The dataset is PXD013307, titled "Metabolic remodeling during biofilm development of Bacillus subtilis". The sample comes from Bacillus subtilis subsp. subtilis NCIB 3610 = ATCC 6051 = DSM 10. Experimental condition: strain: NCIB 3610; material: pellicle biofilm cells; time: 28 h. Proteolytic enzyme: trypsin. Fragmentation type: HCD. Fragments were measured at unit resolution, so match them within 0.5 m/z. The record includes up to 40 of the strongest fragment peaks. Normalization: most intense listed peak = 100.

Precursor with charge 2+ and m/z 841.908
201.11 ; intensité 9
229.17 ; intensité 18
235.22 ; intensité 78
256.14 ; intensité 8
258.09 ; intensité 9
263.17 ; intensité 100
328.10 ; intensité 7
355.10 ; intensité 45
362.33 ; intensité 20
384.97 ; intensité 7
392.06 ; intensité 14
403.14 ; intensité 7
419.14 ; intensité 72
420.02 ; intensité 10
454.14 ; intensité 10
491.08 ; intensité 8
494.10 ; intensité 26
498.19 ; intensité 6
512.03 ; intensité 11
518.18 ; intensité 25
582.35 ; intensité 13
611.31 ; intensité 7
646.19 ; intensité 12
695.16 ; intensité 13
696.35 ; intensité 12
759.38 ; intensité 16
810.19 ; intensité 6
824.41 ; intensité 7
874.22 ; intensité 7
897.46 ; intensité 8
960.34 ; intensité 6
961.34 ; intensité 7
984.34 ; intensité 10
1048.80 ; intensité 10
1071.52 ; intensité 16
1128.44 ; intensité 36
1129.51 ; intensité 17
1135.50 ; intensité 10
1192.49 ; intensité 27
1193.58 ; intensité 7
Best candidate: VYVEGSSSDIQVPM(ox)R
Confidence: 99%
Mods: oxidation on M14
Molecular formula: C71H115N19O26S
Calculated mass: 1681.7981 Da
Organism: Bacillus subtilis
Peaks accounted for: 235.22 -> a2+ | 263.17 -> b2+ | 362.33 -> b3+ | 419.14 -> y3+ | 420.02 -> y3+ M+1 | 491.08 -> b4+ | 518.18 -> y4+ | 646.19 -> y5+ | 759.38 -> y6+ | 874.22 -> y7+ | 961.34 -> y8+ | 1135.50 -> y10+ | 1192.49 -> y11+ | 1193.58 -> y11+ M+1